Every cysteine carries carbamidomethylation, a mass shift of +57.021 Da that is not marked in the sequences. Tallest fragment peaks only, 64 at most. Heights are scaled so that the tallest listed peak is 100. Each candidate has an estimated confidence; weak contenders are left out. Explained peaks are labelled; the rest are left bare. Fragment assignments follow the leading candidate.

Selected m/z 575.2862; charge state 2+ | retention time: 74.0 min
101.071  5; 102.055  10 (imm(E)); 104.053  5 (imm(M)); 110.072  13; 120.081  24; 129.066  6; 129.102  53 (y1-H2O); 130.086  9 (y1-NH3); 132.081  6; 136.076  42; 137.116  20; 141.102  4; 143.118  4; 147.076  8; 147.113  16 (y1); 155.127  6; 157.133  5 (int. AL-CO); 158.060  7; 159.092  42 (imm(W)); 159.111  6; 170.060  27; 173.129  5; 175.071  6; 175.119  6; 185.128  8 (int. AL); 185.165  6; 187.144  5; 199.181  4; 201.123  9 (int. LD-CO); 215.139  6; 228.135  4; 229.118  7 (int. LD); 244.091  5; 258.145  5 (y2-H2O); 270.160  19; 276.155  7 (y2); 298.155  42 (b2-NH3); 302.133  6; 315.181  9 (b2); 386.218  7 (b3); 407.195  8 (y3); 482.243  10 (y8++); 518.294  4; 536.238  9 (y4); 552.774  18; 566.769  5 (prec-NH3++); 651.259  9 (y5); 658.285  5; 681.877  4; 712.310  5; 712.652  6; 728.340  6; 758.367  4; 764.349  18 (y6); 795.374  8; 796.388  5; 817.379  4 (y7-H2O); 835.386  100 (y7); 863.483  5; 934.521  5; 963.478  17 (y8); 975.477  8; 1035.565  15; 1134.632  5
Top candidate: WKALDEMEK - 0.99
Calculated monoisotopic mass: 1148.5536 Da
Precursor error: +3.7 ppm
Neutral mass: 1148.558 Da

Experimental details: Organism of origin: Homo sapiens. Recorded for this sample: material: prostate tissue, FFPE radical prostatectomy; extract: whole cell protein extract, FASP digest; method: super-SILAC spike-in, SAX fractionation, Q Exactive. Peptides were produced with trypsin as the protease. Frag. method: HCD.